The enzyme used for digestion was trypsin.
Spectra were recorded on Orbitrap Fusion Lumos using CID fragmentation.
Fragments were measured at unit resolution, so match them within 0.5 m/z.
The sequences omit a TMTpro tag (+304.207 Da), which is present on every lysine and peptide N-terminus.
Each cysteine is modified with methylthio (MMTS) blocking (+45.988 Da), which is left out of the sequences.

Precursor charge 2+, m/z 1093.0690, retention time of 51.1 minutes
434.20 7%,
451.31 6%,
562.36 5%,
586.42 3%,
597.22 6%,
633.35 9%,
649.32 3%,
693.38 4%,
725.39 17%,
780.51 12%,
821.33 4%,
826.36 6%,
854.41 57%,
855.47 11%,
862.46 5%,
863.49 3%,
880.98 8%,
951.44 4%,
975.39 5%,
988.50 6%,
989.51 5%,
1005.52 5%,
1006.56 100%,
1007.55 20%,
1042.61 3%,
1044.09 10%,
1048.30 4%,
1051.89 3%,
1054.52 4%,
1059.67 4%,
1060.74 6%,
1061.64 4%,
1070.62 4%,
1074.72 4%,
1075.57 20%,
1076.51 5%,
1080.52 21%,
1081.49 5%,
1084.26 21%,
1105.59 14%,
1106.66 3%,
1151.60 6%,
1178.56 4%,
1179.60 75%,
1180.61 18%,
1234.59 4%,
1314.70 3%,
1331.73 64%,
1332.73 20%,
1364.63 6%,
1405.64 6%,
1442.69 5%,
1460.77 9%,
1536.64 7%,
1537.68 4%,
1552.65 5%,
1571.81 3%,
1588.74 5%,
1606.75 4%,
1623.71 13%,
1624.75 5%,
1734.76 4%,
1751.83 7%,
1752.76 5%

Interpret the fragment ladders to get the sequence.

Charge 2+ and m/z 1093.0690 put the neutral mass of the precursor at 2184.123 Da.

Starting from water plus a proton (19.018), the y series reads from the C-terminus:
y1 451.31: +432.29 = K(+304.21)
y3 693.38: +242.07 = a gap that fits E + L/I, or N + Q (order open)
y4 780.51: +87.13 = S
y6 1006.56: +226.05 = a gap that fits E + P, or L/I + L/I (order open)
y7 1105.59: +99.03 = V
y8 1234.59: +129.00 = E
y9 1331.73: +97.14 = P
y10 1460.77: +129.04 = E
y12 1751.83: +291.06 = a gap that fits Q + Y (order open)
End of the y ladder to MH+: 433.30 = E with the terminal +304.21

b ions, from the N-terminus, starting at a proton (1.007):
b2 597.22: +596.21 = a gap that fits E + Y, after taking off the terminal +304.21 (order open)
b3 725.39: +128.17 = Q
b4 854.41: +129.02 = E
b5 951.44: +97.03 = P
b6 1080.52: +129.08 = E
b7 1179.60: +99.08 = V
b9 1405.64: +226.04 = a gap that fits E + P, or L/I + L/I (order open)
b11 1606.75: +201.11 = a gap that fits N + S (order open)
How far from the last b ion to MH+ minus water? 560.37 = a gap that fits K(+304.21) + Q (order open)

Between the cleavages of b 597.22 and y 1751.83, by the precursor mass: 162.91 = Y
Between the cleavages of b 1606.75 and y 693.38, by the precursor mass: 113.99 = N
Between the cleavages of b 1606.75 and y 451.31, by the precursor mass: 128.08 = Q

Together the steps give EYQEPEV<226.04>SNQK, with each open stretch written as its mass.

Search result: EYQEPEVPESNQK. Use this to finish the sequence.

226.04 = PE (calculated 226.095)
Peptide mass: 2184.120 Da (calculated).

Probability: 99%
Fragment matches: 451.31 = y1, 693.38 = y3, 780.51 = y4, 1006.56 = y6, 1105.59 = y7, 1234.59 = y8, 1331.73 = y9, 1460.77 = y10, 1751.83 = y12, 597.22 = b2, 725.39 = b3, 854.41 = b4, 951.44 = b5, 1080.52 = b6, 1179.60 = b7, 1405.64 = b9, 1606.75 = b11, 562.36 = y2-17, 988.50 = y6-18, 1314.70 = y9-17, 1442.69 = y10-18, 1571.81 = y11-17, 826.36 = a4, 1151.60 = a7, 1084.26 = p-18^2, 855.47 = b4 13C, 1007.55 = y6 13C, 1081.49 = b6 13C, 1106.66 = y7 13C, 1180.61 = b7 13C, 1332.73 = y9 13C, 1752.76 = y12 13C